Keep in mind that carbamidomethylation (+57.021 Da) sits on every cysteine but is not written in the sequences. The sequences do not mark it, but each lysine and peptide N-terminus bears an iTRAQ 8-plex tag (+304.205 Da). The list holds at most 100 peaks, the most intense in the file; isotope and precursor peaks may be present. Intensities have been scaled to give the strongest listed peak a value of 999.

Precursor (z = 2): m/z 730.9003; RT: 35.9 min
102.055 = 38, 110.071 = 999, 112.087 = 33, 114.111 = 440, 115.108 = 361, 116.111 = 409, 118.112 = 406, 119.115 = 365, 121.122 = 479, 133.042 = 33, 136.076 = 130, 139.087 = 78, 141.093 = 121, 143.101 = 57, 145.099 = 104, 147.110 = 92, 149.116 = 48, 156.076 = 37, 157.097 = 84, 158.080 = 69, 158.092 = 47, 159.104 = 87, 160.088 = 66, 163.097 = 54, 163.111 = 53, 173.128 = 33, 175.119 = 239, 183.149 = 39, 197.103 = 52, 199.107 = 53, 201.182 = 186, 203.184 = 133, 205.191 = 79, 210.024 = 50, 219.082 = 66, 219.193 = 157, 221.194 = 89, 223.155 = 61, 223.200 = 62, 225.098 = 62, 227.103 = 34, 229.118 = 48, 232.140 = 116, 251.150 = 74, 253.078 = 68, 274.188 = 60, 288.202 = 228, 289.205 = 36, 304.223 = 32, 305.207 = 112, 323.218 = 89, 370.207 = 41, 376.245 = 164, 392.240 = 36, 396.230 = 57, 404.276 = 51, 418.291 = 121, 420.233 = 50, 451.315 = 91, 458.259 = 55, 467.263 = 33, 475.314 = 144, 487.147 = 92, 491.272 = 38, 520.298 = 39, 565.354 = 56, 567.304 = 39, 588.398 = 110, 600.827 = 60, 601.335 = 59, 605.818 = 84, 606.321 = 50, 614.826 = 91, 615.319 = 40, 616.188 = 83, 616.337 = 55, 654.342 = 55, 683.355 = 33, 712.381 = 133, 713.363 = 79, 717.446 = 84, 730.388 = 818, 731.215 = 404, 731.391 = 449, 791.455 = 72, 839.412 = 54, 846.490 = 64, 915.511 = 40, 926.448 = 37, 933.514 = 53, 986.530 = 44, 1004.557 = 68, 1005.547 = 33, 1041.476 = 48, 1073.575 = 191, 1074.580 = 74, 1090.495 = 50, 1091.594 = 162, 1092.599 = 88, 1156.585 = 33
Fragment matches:
- y3, 370.21
- y6, 615.32
- b1, 376.25
- b2, 475.31
- b3, 588.40
- b4, 717.45
- b5, 846.49
- b6, 933.51
- b7, 1004.56
- b8, 1091.59
- b9^2+, 614.83
- y1-18, 102.06
- b6-18, 915.51
- b7-18, 986.53
- b8-18, 1073.58
- b9-18^2+, 605.82
- imm(H), 110.07
- reporter ion, 114.11
- reporter ion, 115.11
- reporter ion, 116.11
- reporter ion, 118.11
- reporter ion, 119.12
- reporter ion, 121.12
- b9-18^2+ isotope, 606.32
- b8-18 isotope, 1074.58
- b8 isotope, 1092.60
Suggested sequence: AVIEESASHIT (99%)
Elemental formula: C56[13C]7H105N16[15N]O22
Calculated monoisotopic mass: 1459.7825 Da
Mass error: +2.4 ppm
Share of listed intensity explained: 43%
Bond coverage: 9 of 10
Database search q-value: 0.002
Source protein: Tubulin-specific chaperone A (C7M84_002316, A0A3R7PPY4)
Location: 99-109
Protein's organism: Penaeus vannamei
Observed mass: 1459.786 Da

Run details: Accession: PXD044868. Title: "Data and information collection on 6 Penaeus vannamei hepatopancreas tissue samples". Species of origin: Penaeus vannamei. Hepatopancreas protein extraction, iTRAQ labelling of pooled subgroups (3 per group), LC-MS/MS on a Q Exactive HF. Sample conditions: material: hepatopancreas; treatment: white spot syndrome virus infection; time: 12 h post infection. The proteins were cleaved with trypsin. Data were collected on Q Exactive HF.